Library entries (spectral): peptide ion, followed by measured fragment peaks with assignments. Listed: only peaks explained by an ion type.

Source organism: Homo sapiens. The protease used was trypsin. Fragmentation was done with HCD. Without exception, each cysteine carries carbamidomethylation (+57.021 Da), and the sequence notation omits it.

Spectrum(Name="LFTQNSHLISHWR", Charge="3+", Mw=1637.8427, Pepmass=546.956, mass_to_charge=np.array([120.081,159.092,175.119,233.165,251.151,261.160,361.195,540.950,575.299,585.292,630.815,639.330,681.347,689.851,698.377,754.381,754.883,763.387,811.452]), i=np.array([100,5,24,45,11,15,4,5,9,17,17,10,14,74,18,10,14,22,13]), ion=["imm F","imm W","y1","a2","int(HL)","b2","y2","p-18^3","y9^2","y4","y10-17^2","y10^2","y5-17","y11^2","y5","y12-18^2","y12-17^2","y12^2","y6"])
Match probability: 99%

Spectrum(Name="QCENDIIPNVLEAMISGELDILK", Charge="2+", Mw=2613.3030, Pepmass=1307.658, mass_to_charge=np.array([260.196,272.069,289.096,311.171,343.160,359.119,373.280,401.111,404.121,418.140,424.254,488.310,514.168,515.156,519.150,532.175,553.296,601.390,624.338,629.197,630.182,647.209,732.296,742.281,743.268,760.292,787.458,845.381,855.367,856.351,873.377,987.573,1118.610,1189.650,1299.148,1318.694,1431.775,1530.855,1644.880,1723.937,1724.922,1741.943,1855.032]), i=np.array([3,8,8,4,4,4,2,6,3,5,3,4,2,4,12,2,4,4,5,15,52,14,6,12,18,19,7,3,11,10,11,8,7,10,3,8,12,3,3,4,4,100,16]), ion=["y2","b2-17","b2","int(PNV)","int(NDI)","int(END)","y3","b3-17","int(CEN)","b3","int(IPNV)","y4","b4-18","b4-17","int(CEND)","b4","int(PNVLE)","y5","int(PNVLEA)","b5-18","b5-17","b5","a6","b6-18","b6-17","b6","y7","a7","b7-18","b7-17","b7","y9","y10","y11","p-17^2","y12","y13","y14","y15","y16-18","y16-17","y16","y17"])
Match probability: 99%

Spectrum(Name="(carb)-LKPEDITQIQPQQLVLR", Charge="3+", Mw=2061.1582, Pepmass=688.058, mass_to_charge=np.array([175.119,197.128,212.102,215.139,226.118,230.113,242.149,288.202,342.129,354.176,387.272,411.721,427.268,455.210,500.355,626.313,628.414,684.321,739.397,756.473,822.434,823.426,840.446,853.524,964.560,968.503,981.584,1094.673]), i=np.array([10,4,4,3,12,6,6,4,5,6,4,5,11,5,4,7,9,6,8,6,4,3,3,100,7,9,16,6]), ion=["y1","int(IT-18)","int(TQ-18)","int(IT)","int(QP)","int(TQ)","int(QI)","y2","int(PED)","int(QPQ)","y3","b7-18^2","y7^2","int(PEDI)","y4","b5","y5","int(PEDITQ)","b6","y6","b7-18","b7-17","b7","y7","y8-17","b8","y8","y9"])
Match probability: 99%

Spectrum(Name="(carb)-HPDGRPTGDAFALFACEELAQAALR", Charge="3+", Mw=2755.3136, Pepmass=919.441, mass_to_charge=np.array([181.072,288.202,359.239,430.276,558.335,597.768,624.772,629.371,633.285,681.314,689.828,742.458,763.363,871.499,1000.549,1160.570,1182.588,1231.607,1288.639,1491.756]), i=np.array([83,20,22,30,41,21,51,73,92,29,71,42,25,58,55,98,23,99,100,17]), ion=["b1","y2","y3","y4","y5","b11^2","b12-17^2","y6","b12^2","b13-17^2","b13^2","y7","b14^2","y8","y9","y10","y22^2","y11","y24^2","y13"])
Match probability: 99%

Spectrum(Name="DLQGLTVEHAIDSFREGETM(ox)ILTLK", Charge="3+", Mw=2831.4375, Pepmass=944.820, mass_to_charge=np.array([201.123,229.118,260.196,299.171,357.177,361.244,414.198,474.328,499.289,527.282,610.320,628.329,709.384,738.904,770.905,826.095,826.430,828.418,868.783,884.965,885.467,906.476,920.482,923.489,938.825,939.152,989.007,993.505,1021.532,1053.531,1064.530,1071.062,1103.064,1121.589,1123.526,1153.588,1177.627,1178.631,1180.072,1206.645,1210.137,1229.636,1236.613,1238.648,1278.131,1292.646,1302.675]), i=np.array([54,32,14,7,21,19,60,8,18,22,13,15,13,11,44,19,32,11,30,10,12,12,20,81,27,59,35,8,14,47,9,13,42,29,10,100,8,10,10,23,19,7,12,89,9,34,14]), ion=["a2","b2","y2","int(LQG)","b3","y3","b4","y4","a5","b5","b6-18","b6","b7-18","y13-64^2","y13^2","y22^3","y22^3+i","y14^2","y23^3","y15^2","y15^2+i","y24^3","y16^2","p-64^3","p-18^3","p-17^3","y17^2","b9","y18-64^2","y18^2","b10","y19-64^2","y19^2","y20-64^2","b20^2","y20^2","b11","b11+i","b21^2","y22-64^2","y21^2","y22-18^2","b22^2","y22^2","b23-18^2","b12","y23^2"])
Match probability: 99%